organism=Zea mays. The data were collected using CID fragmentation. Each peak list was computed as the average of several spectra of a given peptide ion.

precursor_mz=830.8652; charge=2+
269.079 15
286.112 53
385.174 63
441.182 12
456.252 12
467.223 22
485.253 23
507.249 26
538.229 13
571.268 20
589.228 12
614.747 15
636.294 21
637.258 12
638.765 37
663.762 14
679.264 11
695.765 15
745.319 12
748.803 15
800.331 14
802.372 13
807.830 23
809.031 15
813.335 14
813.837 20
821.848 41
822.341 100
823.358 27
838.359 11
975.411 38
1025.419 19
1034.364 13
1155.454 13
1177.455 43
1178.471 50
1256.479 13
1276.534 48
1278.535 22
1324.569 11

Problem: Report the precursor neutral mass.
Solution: Mass (neutral) 1659.716 Da, computed as (m/z − 1.00728) × 2.

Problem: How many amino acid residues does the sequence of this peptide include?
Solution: 15 residues in total.

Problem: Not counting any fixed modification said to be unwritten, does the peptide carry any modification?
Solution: Affirmative: carbamidomethylation on C13.

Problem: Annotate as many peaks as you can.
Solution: 507.25 [y(4)], 636.29 [y(5) +E], 838.36 [y(7) +SD], 975.41 [y(8) +H], 1177.46 [y(10) +SD], 589.23 [y(10) 2+], 1276.53 [y(11) +V], 638.77 [y(11) 2+], 745.32 [y(13) 2+ +NV], 802.37 [y(14) 2+ +N], 286.11 [b(3) +GNN], 385.17 [b(4) +V], 571.27 [b(6) +VS], 823.36 [b(8) +DH], 1025.42 [b(10) +SD], 269.08 [b(3)-NH3], 467.22 [b(5)-NH3], 748.80 [b(14)-H2O 2+], 821.85 [prec-H2O 2+], 822.34 [prec-NH3 2+], 1178.47 [y(10) iso1]

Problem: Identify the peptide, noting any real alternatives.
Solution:
1. GNNVVSDHSDETC[Carbamidomethyl]VK	99%

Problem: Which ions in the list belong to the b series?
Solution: b3, b4, b6, b8 and b10.

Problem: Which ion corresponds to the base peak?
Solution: The annotation at m/z 822.341 is prec-NH3 2+, which stands for the whole peptide after loss of ammonia.

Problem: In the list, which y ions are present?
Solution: y4, y5, y7, y8, y10, y11, y13 and y14.